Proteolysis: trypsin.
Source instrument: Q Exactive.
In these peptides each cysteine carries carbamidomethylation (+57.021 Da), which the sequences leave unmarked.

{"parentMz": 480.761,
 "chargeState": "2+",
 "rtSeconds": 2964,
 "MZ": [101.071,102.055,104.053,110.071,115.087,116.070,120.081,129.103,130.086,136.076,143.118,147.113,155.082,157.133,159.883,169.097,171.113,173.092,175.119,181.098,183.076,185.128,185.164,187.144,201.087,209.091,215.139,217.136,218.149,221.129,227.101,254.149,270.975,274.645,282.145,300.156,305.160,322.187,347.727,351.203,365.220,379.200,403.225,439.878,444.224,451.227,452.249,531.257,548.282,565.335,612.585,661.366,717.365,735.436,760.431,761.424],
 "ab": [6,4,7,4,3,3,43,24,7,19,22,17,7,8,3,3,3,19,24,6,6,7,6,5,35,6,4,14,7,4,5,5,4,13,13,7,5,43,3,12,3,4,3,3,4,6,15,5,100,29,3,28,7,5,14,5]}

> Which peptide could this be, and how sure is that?
EAVLPEFR, probability 0.99

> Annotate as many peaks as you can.
548.282: y4, 120.081: immonium F, 322.187: y2, 201.087: b2, 661.366: y5, 175.119: y1, 143.118: AV-CO internal, 173.092: a2, 760.431: y6, 274.645: y4 2+, 282.145: b3-H2O, 300.156: b3, 451.227: y3, 183.076: b2-H2O, 209.091: PE-H2O internal, 531.257: y4-NH3, 227.101: PE internal, 305.160: y2-NH3, 102.055: a1, 171.113: AV internal

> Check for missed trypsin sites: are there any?
None.

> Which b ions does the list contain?
b2 and b3.

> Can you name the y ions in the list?
y1, y2, y3, y4, y5 and y6.

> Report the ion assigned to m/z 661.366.
The peak at m/z 661.366 is the ion y5, which here means the last 5 residues (LPEFR), charge 1+.